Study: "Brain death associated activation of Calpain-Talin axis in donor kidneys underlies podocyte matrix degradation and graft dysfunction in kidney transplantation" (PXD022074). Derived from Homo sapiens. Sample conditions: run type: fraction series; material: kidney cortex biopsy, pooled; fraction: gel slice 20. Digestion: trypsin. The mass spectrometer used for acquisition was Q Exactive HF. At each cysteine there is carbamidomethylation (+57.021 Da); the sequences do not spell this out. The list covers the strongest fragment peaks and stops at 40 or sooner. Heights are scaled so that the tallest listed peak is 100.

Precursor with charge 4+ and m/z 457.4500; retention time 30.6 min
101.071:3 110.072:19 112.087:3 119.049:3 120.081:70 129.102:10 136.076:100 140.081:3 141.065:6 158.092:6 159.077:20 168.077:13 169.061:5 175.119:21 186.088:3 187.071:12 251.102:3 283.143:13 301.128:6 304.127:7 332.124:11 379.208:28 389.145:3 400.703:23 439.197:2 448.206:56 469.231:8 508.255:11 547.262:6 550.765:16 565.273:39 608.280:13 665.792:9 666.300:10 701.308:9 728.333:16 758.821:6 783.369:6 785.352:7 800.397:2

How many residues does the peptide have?
14 residues in total.

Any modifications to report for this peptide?
The answer is no.

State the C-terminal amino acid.
Arginine, R.

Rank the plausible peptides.
1. FYDADDYHPEENRR [secure]

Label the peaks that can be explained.
H immonium 110.072
R-NH3 immonium 112.087
F immonium 120.081
Y immonium 136.076
y1-NH3 158.092
DA-CO internal 159.077
y1 175.119
DA internal 187.071
a2 283.143
YH internal 301.128
y6++ 400.703
y7++ 469.231
y8++ 550.765
y9++ 608.280
y10++ 665.792
y11++ 701.308
y12++ 758.821
y6-NH3 783.369
y6 800.397
Another precursor seems to contribute: QGYGEGFR, charge 2, m/z 457.21; its peaks: b2 186.088, y3 379.208, y5 565.273, y6 728.333, y7 785.352